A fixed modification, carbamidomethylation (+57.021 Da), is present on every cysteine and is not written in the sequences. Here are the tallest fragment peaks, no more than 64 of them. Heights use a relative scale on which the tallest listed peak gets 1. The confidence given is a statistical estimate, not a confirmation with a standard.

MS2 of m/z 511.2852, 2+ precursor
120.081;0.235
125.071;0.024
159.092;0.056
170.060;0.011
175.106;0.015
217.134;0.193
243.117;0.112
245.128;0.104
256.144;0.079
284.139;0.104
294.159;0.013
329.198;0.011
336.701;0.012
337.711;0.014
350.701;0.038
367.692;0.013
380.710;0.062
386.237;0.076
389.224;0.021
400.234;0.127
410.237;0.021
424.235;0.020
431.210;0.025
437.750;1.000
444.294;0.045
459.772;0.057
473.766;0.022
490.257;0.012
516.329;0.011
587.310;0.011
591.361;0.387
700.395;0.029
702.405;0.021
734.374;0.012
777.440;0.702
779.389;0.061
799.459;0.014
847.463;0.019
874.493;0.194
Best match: FPWFRLVG (0.99)
PTMs: none | Precursor mass error: +1.3 ppm | Share of listed intensity explained: 85% | Bonds covered: 7 of 7 | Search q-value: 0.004 | Observed mass: 1020.556 Da | Peptide ends: one end was not made by the enzyme | Order not fixed by the main ion series: none
Peak assignments:
120.081;0.235 "immonium F"
125.071;0.024 "none"
159.092;0.056 "immonium W"
170.060;0.011 "none"
175.106;0.015 "y2"
217.134;0.193 "a2"
243.117;0.112 "none"
245.128;0.104 "b2"
256.144;0.079 "int PW-CO"
284.139;0.104 "int PW"
294.159;0.013 "none"
329.198;0.011 "none"
336.701;0.012 "none"
337.711;0.014 "none"
350.701;0.038 "none"
367.692;0.013 "b5²⁺"
380.710;0.062 "y6-NH3²⁺"
386.237;0.076 "none"
389.224;0.021 "y6²⁺"
400.234;0.127 "none"
410.237;0.021 "none"
424.235;0.020 "b6²⁺"
431.210;0.025 "b3"
437.750;1.000 "y7²⁺"
444.294;0.045 "y4"
459.772;0.057 "none"
473.766;0.022 "b7²⁺"
490.257;0.012 "int WFR"
516.329;0.011 "int FRLV"
587.310;0.011 "int PWFR"
591.361;0.387 "y5"
700.395;0.029 "int PWFRL"
702.405;0.021 "none"
734.374;0.012 "b5"
777.440;0.702 "y6"
779.389;0.061 "none"
799.459;0.014 "int PWFRLV"
847.463;0.019 "b6"
874.493;0.194 "y7"

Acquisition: The sample: run type: standard; material: synthetic tryptic peptide pool. Recorded with HCD fragmentation (instrument: Orbitrap Fusion ETD). Origin: chemical peptide synthesis.